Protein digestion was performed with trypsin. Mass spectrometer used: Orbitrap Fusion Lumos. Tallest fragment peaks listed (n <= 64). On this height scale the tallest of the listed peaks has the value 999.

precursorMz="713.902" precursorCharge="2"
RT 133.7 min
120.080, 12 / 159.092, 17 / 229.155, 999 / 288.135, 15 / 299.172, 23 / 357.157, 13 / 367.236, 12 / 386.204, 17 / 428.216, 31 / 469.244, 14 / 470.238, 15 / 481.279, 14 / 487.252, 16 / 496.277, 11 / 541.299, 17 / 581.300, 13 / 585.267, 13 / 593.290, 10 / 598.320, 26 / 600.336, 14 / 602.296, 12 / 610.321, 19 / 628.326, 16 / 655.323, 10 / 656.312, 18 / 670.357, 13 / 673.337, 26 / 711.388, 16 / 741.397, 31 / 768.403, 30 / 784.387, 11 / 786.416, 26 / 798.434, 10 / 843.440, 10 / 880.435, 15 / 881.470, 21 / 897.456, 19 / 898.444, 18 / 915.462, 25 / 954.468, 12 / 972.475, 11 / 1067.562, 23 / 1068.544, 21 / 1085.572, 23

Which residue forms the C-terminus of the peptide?
L/I (leucine or isoleucine).

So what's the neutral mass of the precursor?
By the relation M = (m/z − 1.00728) × 2, M is 1425.789 Da.

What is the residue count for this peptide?
Its length is 13 residues.

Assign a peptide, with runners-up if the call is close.
#1 WTSINALELGIPL | 99%

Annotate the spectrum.
229.155  y2
288.135  b2
602.296  b5
673.337  b6
786.416  b7
915.462  b8
1085.572  b10
357.157  b3-H2O
470.238  b4-H2O
585.267  b5-NH3
655.323  b6-H2O
656.312  b6-NH3
768.403  b7-H2O
897.456  b8-H2O
898.444  b8-NH3
1067.562  b10-H2O
1068.544  b10-NH3
299.172  internal INA
386.204  internal SINA
428.216  internal NALE
159.092  imm(W)

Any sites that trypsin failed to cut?
None were missed.

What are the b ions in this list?
b2, b5, b6, b7, b8 and b10.

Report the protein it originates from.
6-phosphogluconate dehydrogenase, decarboxylating (gnd, Q931R3), residues 264 to 276.